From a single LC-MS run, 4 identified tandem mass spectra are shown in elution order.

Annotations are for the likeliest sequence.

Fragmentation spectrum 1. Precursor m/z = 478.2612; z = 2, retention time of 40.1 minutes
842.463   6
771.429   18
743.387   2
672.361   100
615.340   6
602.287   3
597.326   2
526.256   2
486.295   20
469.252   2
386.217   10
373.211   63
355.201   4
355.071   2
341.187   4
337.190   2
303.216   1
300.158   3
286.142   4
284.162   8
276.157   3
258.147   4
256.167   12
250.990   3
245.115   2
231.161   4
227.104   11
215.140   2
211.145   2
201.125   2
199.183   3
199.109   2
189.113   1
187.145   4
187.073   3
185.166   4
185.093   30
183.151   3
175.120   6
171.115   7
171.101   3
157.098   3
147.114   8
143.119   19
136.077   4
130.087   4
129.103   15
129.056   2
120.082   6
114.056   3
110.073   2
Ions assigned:
147.11  y1 +K
276.16  y2 +E
373.21  y3 +P
486.30  y4 +L
615.34  y5 +E
672.36  y6 +G
771.43  y7 +V
386.22  y7(2+)
842.46  y8 +A
114.06  b1 +(+42.01)-A
185.09  b2 +A
284.16  b3 +V
341.19  b4 +G
129.10  y1-H2O
130.09  y1-NH3
258.15  y2-H2O
355.20  y3-H2O
597.33  y5-H2O
157.10  a2
256.17  a3
469.25  precursor-H2O(2+)
143.12  int. AV-CO
171.12  int. AV
183.15  int. LP-CO
187.07  int. GE
199.11  int. PE-CO
211.15  int. LP
227.10  int. PE
286.14  int. VGE
300.16  int. GEL
Best match: (+42.01)-AAVGELPEK
Est. probability: 99%
PTMs: acetylation on the N-terminus

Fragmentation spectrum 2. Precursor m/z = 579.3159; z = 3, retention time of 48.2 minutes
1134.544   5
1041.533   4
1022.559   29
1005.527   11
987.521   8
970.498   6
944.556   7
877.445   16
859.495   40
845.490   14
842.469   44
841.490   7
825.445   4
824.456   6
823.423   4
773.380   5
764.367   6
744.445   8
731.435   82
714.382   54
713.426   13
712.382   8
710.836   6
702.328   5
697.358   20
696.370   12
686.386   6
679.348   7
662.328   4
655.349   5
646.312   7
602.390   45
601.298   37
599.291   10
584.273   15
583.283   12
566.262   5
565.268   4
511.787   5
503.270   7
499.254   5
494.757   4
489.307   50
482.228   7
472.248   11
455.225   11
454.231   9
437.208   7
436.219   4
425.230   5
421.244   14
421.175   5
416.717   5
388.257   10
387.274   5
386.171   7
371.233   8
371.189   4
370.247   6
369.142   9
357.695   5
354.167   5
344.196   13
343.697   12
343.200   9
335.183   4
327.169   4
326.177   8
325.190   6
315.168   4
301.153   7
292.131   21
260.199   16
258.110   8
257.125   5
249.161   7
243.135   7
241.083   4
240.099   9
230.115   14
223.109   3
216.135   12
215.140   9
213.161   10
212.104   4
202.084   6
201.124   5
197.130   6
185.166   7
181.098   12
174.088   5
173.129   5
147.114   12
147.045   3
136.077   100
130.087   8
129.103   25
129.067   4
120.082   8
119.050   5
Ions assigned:
147.11  y1 +K
260.20  y2 +L
388.26  y3 +Q
489.31  y4 +T
602.39  y5 +L
731.44  y6 +E
859.50  y7 +Q
1022.56  y8 +Y
511.79  y8(2+)
216.14  b2 +SK
344.20  b3 +Q
601.30  b5 +QE
301.15  b5(2+)
714.38  b6 +I
357.70  b6(2+)
877.45  b7 +Y
1134.54  b9 +QE
129.10  y1-H2O
130.09  y1-NH3
370.25  y3-H2O
371.23  y3-NH3
713.43  y6-H2O
841.49  y7-H2O
842.47  y7-NH3
421.24  y7-H2O(2+)
1005.53  y8-NH3
503.27  y8-NH3(2+)
327.17  b3-NH3
455.23  b4-NH3
583.28  b5-H2O
584.27  b5-NH3
696.37  b6-H2O
697.36  b6-NH3
686.39  a6
197.13  int. LT-H2O
212.10  int. TQ-H2O
215.14  int. LT
230.12  int. TQ
240.10  int. QE-H2O
243.14  int. EI
257.13  int. QQ
258.11  int. QE
292.13  int. YQ
325.19  int. LTQ-H2O
343.20  int. LTQ
386.17  int. QQE
421.18  int. YQE
499.25  int. QQEI
136.08  imm(Y)
Best match: SKQQEIYQELTQLK
Est. probability: 99%
PTMs: none
Protein: CD209 antigen (CD209, Q9NNX6)

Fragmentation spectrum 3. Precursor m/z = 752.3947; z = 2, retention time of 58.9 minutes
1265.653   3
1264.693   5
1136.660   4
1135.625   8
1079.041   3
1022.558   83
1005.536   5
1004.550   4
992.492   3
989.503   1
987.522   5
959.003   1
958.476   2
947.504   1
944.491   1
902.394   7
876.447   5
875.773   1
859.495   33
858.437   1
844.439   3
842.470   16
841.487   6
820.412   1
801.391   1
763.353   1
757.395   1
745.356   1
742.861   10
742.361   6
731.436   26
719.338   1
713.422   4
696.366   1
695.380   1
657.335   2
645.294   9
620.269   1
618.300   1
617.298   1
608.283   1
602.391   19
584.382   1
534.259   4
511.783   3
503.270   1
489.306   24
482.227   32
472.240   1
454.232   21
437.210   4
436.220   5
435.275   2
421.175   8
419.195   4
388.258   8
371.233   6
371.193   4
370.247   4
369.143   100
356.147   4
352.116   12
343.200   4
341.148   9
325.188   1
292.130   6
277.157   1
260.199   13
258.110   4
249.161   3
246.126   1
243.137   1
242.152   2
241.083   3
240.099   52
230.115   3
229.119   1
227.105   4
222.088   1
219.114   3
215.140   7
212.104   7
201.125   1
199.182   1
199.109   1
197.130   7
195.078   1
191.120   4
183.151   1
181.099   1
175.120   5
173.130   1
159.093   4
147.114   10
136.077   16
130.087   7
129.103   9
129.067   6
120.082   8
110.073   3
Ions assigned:
147.11  y1 +K
260.20  y2 +L
388.26  y3 +Q
489.31  y4 +T
602.39  y5 +L
731.44  y6 +E
859.50  y7 +Q
1022.56  y8 +Y
511.78  y8(2+)
1264.69  y10 +EI
240.10  b2 +(-17.03)-QQ
369.14  b3 +E
482.23  b4 +I
645.29  b5 +Y
902.39  b7 +QE
129.10  y1-H2O
130.09  y1-NH3
370.25  y3-H2O
371.23  y3-NH3
584.38  y5-H2O
713.42  y6-H2O
841.49  y7-H2O
842.47  y7-NH3
1004.55  y8-H2O
1005.54  y8-NH3
503.27  y8-NH3(2+)
222.09  b2-H2O
352.12  b3-NH3
212.10  a2
341.15  a3
454.23  a4
617.30  a5
197.13  int. LT-H2O
215.14  int. LT
230.12  int. TQ
242.15  int. QL
243.14  int. EI
249.16  int. IY-CO
258.11  int. QE
277.16  int. IY
292.13  int. YQ
325.19  int. LTQ-H2O
343.20  int. LTQ
371.19  int. QEI
421.18  int. YQE
472.24  int. QELT
534.26  int. QEIY
136.08  imm(Y)
Best match: (-17.03)-QQEIYQELTQLK
Est. probability: 99%
PTMs: cyclisation to pyroglutamate on the N-terminus
Protein: CD209 antigen (CD209, Q9NNX6)

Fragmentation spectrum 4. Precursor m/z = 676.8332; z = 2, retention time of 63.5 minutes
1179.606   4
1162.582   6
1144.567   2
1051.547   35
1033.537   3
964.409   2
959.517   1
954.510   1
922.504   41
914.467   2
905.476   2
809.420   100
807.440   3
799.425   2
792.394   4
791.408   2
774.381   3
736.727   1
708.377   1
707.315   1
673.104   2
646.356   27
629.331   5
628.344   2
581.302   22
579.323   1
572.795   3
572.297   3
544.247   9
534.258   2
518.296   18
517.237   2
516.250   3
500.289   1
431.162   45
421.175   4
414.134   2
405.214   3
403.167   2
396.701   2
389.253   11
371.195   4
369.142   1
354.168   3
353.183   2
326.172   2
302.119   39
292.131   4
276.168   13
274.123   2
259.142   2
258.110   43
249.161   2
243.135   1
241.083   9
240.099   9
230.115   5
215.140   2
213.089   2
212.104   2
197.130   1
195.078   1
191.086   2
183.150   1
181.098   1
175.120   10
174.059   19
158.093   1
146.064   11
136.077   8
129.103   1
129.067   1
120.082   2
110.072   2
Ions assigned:
175.12  y1 +R
276.17  y2 +T
389.25  y3 +L
518.30  y4 +E
646.36  y5 +Q
809.42  y6 +Y
405.21  y6(2+)
922.50  y7 +I
1051.55  y8 +E
1179.61  y9 +Q
174.06  b1 +(+42.01)-M
302.12  b2 +Q
431.16  b3 +E
544.25  b4 +I
707.32  b5 +Y
964.41  b7 +QE
158.09  y1-NH3
259.14  y2-NH3
500.29  y4-H2O
628.34  y5-H2O
629.33  y5-NH3
791.41  y6-H2O
792.39  y6-NH3
396.70  y6-NH3(2+)
905.48  y7-NH3
1033.54  y8-H2O
1162.58  y9-NH3
581.30  y9-H2O(2+)
414.13  b3-NH3
146.06  a1
274.12  a2
403.17  a3
516.25  a4
197.13  int. LT-H2O
215.14  int. LT
230.12  int. QE-CO
240.10  int. QE-H2O
243.14  int. EI
258.11  int. QE
292.13  int. YQ
353.18  int. QEI-H2O
371.20  int. QEI
421.18  int. YQE
534.26  int. QEIY
136.08  imm(Y)
Best match: (+42.01)-MQEIYQELTR
Est. probability: 99%
PTMs: acetylation on the N-terminus
Protein: CD209 antigen (CD209, Q9NNX6)

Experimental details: The sample analysed here came from Homo sapiens. Protease used: trypsin. Ion dissociation was performed by HCD.